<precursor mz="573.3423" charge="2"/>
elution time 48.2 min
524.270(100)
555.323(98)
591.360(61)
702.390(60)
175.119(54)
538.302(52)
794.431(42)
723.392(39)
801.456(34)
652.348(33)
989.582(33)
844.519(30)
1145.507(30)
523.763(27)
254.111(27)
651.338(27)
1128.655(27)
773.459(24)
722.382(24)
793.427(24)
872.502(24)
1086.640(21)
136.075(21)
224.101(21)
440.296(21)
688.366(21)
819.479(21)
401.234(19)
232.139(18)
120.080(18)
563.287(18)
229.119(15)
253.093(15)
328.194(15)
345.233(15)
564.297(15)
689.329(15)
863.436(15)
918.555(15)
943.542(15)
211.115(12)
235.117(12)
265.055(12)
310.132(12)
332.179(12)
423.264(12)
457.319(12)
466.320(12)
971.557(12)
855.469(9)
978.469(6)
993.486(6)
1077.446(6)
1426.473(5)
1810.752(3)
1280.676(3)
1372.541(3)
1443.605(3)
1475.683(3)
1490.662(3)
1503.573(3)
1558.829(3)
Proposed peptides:
1. RAVLDFVAVR [0.99]
Precursor error: -1.4 ppm
Share of listed intensity explained: 43%
Backbone bonds with an ion: 9 of 9
Measured neutral mass: 1144.670 Da
Stretches of unproven order: none
Ion assignments:
120.080 F immonium
175.119 y1+
229.119 int. LD
328.194 y3-NH3+
401.234 b7++
423.264 b4-NH3+
440.296 b4+
538.302 b5-NH3+
555.323 b5+
591.360 y5+
688.366 y6-H2O+
702.390 b6+
801.456 b7+
819.479 y7+
855.469 b8-NH3+
872.502 b8+
918.555 y8+
971.557 b9+
989.582 y9+

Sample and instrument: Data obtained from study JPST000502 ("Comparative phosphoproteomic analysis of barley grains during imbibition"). Conditions of this sample: organism: Hordeum vulgare; strain: Golden Promise; material: embryo; extract: phosphopeptide enrichment (HAMMOC, titania). Proteins were digested with trypsin. Data acquired on TripleTOF 5600.